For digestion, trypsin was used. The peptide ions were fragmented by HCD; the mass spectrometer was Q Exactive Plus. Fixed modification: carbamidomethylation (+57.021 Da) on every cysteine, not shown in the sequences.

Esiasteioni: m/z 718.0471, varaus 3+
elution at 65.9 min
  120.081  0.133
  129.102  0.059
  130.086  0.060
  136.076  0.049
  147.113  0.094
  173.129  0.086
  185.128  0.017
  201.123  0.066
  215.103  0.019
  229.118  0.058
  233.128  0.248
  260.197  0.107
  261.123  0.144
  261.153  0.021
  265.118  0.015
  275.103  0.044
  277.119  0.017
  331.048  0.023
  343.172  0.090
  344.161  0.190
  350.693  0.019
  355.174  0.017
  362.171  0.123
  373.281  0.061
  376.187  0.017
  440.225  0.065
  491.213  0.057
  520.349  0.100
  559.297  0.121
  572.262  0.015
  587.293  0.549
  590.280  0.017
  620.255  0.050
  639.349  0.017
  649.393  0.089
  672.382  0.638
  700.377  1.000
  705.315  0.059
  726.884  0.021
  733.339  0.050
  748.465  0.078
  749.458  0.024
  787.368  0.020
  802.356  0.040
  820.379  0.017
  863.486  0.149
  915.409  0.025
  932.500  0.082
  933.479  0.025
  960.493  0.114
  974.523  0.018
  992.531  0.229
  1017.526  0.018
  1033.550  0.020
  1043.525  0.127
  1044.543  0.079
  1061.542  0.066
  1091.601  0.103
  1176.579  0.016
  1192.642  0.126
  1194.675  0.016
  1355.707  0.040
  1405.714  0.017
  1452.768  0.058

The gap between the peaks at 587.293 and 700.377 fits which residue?
gap=113.084; residue=leucine or isoleucine (L/I); residue mass=113.084

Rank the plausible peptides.
RGEPFIPYTVEDVEFIIK
ID confidence: firm, 99%

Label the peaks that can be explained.
immonium F 120.081, y1-H2O 129.102, y1-NH3 130.086, immonium Y 136.076, y1 147.113, int. TV-CO 173.129, int. TV 201.123, int. DV 215.103, int. VE 229.118, int. PY-CO 233.128, y2 260.197, int. PY 261.123, int. YT 265.118, int. EF 277.119, b3 343.172, int. PYT-H2O 344.161, b6²⁺ 350.693, int. PYT 362.171, y3 373.281, int. VEF 376.187, b4 440.225, int. DVEF 491.213, y4 520.349, a5 559.297, b5 587.293, int. PYTVE 590.280, y5 649.393, a6 672.382, b6 700.377, y12²⁺ 726.884, y6 748.465, y7 863.486, a8 932.500, b8 960.493, y8-H2O 974.523, y8 992.531, a9 1033.550, b9-H2O 1043.525, b9 1061.542, y9 1091.601, y10 1192.642, y11 1355.707, y12 1452.768

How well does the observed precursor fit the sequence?
Theoretical m/z = 718.0490, thus error = -2.7 ppm.

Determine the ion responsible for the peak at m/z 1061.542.
Ion b9 is the peak at m/z 1061.542: the first 9 residues (RGEPFIPYT), charge 1+.

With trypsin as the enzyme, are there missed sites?
1 found, after R1.